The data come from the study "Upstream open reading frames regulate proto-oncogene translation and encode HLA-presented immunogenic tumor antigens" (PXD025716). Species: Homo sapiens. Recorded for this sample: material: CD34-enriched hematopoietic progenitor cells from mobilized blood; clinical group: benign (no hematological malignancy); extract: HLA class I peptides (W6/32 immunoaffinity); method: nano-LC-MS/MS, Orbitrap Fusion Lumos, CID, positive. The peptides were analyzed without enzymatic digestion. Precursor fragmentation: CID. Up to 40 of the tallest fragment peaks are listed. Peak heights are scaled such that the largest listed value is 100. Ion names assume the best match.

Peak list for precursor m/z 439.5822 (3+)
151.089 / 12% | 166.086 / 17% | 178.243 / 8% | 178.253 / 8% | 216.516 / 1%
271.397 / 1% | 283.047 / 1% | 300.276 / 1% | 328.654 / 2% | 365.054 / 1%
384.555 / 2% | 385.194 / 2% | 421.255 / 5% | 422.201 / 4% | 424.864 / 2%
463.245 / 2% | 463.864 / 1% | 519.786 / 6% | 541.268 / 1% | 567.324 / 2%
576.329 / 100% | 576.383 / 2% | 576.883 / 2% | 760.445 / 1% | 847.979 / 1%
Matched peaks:
y1 166.086
b5 541.268
b6++ 328.654
b7++ 385.194
b8++ 463.245
b9++ 519.786
b10++ 576.329
b10-H2O++ 567.324
Interpretation: RSAPEDLRLLF - 99%
Modifications: none; Theoretical neutral mass: 1315.7248 Da; Explained intensity: 71%; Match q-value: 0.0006; Measured neutral mass: 1315.725 Da; Order not shown by the fragments: R1-E5